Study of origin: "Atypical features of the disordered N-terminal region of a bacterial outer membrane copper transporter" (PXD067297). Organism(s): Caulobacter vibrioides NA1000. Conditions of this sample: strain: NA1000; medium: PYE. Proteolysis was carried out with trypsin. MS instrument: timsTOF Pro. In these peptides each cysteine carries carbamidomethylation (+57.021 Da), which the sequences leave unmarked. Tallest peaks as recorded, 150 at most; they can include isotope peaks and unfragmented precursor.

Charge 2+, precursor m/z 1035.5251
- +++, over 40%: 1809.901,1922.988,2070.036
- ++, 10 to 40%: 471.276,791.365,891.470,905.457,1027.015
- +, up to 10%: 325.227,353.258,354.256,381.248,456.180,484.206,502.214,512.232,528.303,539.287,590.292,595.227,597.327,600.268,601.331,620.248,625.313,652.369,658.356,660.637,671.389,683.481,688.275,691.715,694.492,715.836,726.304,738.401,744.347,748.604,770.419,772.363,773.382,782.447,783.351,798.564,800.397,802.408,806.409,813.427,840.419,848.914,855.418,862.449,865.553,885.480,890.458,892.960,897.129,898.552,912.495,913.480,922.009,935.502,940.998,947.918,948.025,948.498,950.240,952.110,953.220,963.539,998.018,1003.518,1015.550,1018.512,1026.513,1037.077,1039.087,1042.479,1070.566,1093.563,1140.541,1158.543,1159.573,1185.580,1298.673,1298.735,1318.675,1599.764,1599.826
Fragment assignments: 2070.036 precursor | 1809.901 b(18) | 1922.988 b(19) | 905.457 b(18)++ | 471.276 y(4) | 1027.015 precursor-NH3++ | 528.303 y(5) | 800.397 b(16)++ | 1599.764 b(16) | 813.427 b(8) | 381.248 internal-GPII | 848.914 b(17)++ | 1298.673 b(13) | 1026.513 precursor-H2O++ | 1185.580 b(12) | 772.363 y(7) | 912.495 b(9) | 1070.566 b(11) | 1140.541 y(11)-H2O | 1158.543 y(11)
First choice: LIGASAHYVTGDLDEGPIIE
Confidence: very high
Monoisotopic mass: 2069.0317 Da | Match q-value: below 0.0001 | Protein: Formyltetrahydrofolate deformylase (purU, A0A0H3CE68) | Residues: 210-229 | Species: Caulobacter vibrioides | Precursor neutral mass: 2069.036 Da | Cleavage: one end was not made by the enzyme | Order not fixed by the main ion series: L1-Y8, T10-G11, D14-E15